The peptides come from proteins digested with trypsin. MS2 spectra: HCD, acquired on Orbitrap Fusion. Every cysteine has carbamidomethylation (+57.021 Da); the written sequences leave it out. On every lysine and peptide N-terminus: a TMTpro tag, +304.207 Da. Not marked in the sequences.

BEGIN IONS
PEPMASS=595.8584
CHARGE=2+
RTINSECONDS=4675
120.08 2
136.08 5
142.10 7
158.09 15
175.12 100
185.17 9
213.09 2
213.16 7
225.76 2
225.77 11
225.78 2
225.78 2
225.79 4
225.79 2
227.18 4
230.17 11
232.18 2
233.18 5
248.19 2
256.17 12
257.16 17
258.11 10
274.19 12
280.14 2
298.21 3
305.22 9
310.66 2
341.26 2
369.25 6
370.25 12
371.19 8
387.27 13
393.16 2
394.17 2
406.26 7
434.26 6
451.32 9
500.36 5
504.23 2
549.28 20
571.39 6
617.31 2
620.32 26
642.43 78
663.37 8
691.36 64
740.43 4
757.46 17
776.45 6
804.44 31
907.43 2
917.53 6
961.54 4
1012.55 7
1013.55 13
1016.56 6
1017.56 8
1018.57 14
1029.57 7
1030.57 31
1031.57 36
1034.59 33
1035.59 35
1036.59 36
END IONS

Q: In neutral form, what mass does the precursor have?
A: By the relation M = (m/z − 1.00728) × 2, M is 1189.702 Da.

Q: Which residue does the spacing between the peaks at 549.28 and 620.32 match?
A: A residue mass of 71.04, that of alanine (A), matches the observed gap of 71.04.

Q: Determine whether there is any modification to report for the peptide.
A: The answer is no.

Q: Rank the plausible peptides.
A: EDAAILVR
Conf.: 99%
Competing matches: none in contention

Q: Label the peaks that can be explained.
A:
- y1, 175.12
- y6, 642.43
- b4, 691.36
- b5, 804.44
- b3, 620.32
- b2, 549.28
- y7, 757.46
- y2-17, 257.16
- y1-17, 158.09
- y3, 387.27
- int(AAI), 256.17
- y2, 274.19
- y3-17, 370.25
- int(DAA), 258.11
- int(LV-28), 185.17
- whole tag, 305.22
- a4, 663.37
- int(DAAI), 371.19
- int(LV), 213.16
- a1, 406.26
- y5, 571.39
- b6, 917.53
- int(AAIL), 369.25
- a5, 776.45
- b1, 434.26
- y4, 500.36
- int(IL), 227.18
- y7-17, 740.43
- int(AIL), 298.21

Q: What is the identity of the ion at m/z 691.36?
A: m/z: 691.36 | Ion: b4 | Description: the first 4 residues (EDAA), charge 1+

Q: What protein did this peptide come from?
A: Jouberin (Ahi1, Q6DTM3), residues 582 to 589 (not unique: other genes encoding it, 1).